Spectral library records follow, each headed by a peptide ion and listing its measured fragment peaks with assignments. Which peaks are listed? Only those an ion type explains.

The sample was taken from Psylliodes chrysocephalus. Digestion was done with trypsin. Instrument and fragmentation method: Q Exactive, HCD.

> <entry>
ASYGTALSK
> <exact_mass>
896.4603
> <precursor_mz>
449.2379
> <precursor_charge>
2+
#mz	rel_int	assignment
136.076	100	immonium Y
131.081	44	a2
159.076	44	b2
86.097	43	immonium L/I
576.336	42	y6
129.102	33	y1-H2O
223.108	24	int SY-CO
739.398	22	y7
234.146	15	y2
370.203	14	y7^2
84.081	13	immonium K-NH3
147.113	12	y1
304.129	9	b3-H2O
519.312	8	y5
130.086	7	y1-NH3
361.197	7	y7-H2O^2
418.264	7	y4
251.102	4	int SY
347.228	4	y3
221.092	4	int YG
201.122	3	y4-NH3^2
558.324	2	y6-H2O
$$$$
Match probability: 0.99

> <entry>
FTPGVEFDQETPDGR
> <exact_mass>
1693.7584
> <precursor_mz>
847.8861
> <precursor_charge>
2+
#mz	rel_int	assignment
723.828	100	y13^2
232.140	21	y2
1193.505	19	y10
444.219	17	y4
1064.463	16	y9
1446.651	16	y13
917.395	12	y8
383.192	12	int PGVE
155.081	12	int PG
802.369	12	y7
221.128	11	a2
254.150	11	int PGV
375.202	11	a4
545.267	10	y5
645.288	8	int PGVEFD
1349.591	7	y12
249.123	7	b2
714.823	6	y13-H2O^2
120.081	5	immonium F
530.261	5	int PGVEF
774.348	4	y14^2
175.119	4	y1
355.198	3	int TPGV
839.376	3	parent-NH3^2
502.269	3	b5
484.256	2	b5-H2O
838.885	2	parent-H2O^2
785.342	2	y7-NH3
427.194	1	y4-NH3
403.198	1	b4
$$$$
Match probability: 0.99

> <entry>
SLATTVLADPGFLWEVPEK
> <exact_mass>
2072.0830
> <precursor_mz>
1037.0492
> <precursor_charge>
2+
#mz	rel_int	assignment
373.208	100	b4
1201.625	89	y10
555.314	35	b6-H2O
1500.776	32	y13
456.244	32	b5-H2O
1387.692	31	y12
1316.652	28	y11
355.198	26	b4-H2O
472.277	26	y4
601.315	26	y5
201.124	24	b2
730.356	22	int PGFLWE
272.160	19	b3
787.397	16	y6
573.324	15	b6
173.129	15	a2
668.398	12	b7-H2O
900.477	11	y7
1599.842	9	y14
454.268	9	y4-H2O
474.255	8	b5
227.102	8	int PE
147.113	7	y1
1700.894	6	b16
739.435	6	b8-H2O
686.405	6	b7
173.092	5	int AT
545.329	5	a6
1104.563	4	y9
199.107	4	int PE-CO
$$$$
Match probability: 0.99

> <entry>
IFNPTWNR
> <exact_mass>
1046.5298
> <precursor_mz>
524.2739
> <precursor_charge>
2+
#mz	rel_int	assignment
86.097	100	immonium L/I
673.341	80	y5
233.165	80	a2
787.384	58	y6
120.081	47	immonium F
261.160	45	b2
337.174	26	y5^2
262.118	15	int FN
934.455	13	y7
175.119	12	y1
576.288	10	y4
87.056	9	immonium N
475.242	8	y3
375.202	8	b3
199.108	7	int PT
656.315	6	y5-NH3
770.359	6	y6-NH3
159.091	5	immonium W
655.327	5	y5-H2O
289.161	4	y2
212.102	4	int NP
385.188	4	y6-H2O^2
394.196	3	y6^2
385.684	2	y6-NH3^2
171.113	2	int PT-CO
$$$$
Match probability: 0.99